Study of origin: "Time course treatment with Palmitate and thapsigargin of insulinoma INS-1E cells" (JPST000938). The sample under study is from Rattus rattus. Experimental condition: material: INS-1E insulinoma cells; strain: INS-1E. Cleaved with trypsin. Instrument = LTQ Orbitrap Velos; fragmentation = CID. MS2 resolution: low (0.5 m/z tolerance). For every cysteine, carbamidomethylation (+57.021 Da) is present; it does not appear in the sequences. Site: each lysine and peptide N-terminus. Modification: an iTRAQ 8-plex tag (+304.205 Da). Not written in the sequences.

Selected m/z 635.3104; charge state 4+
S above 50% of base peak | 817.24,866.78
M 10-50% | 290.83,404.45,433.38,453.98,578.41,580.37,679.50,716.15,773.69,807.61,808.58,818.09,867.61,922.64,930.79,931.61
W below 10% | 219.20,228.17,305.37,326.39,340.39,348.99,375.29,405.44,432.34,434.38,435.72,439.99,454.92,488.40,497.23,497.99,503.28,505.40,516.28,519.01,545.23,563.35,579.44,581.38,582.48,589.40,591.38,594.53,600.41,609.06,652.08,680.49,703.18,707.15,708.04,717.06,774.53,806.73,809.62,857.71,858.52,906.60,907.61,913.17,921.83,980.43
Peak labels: 375.29 (y3) | 594.53 (y10^2) | 652.08 (y11^2) | 716.15 (y12^2) | 773.69 (y13^2) | 817.24 (y14^2) | 545.23 (y14^3) | 866.78 (y15^2) | 578.41 (y15^3) | 930.79 (y16^2) | 433.38 (b1) | 580.37 (b2) | 290.83 (b2^2) | 679.50 (b3) | 340.39 (b3^2) | 906.60 (b5) | 453.98 (b5^2) | 563.35 (b2-NH3) | 404.45 (b4^2 or y7-H2O^2) | 434.38 (b1 M+1) | 581.38 (b2 M+1) | 680.49 (b3 M+1) | 907.61 (b5 M+1)
Candidate: QM(+15.99)VQVSDQDM(+15.99)NTHLAEISR
Confidence: very strong, 99%
Mods: oxidation on M2 and oxidation on M10
Elemental formula: C96[13C]7H172N31[15N]O38S2
Theoretical neutral mass: 2537.2157 Da
Precursor error: -1.3 ppm
Intensity explained: 65%
Cleavages seen: 10 of 18
Measured neutral mass: 2537.212 Da
Residues whose order the peaks leave open: M10-E16, I17-R19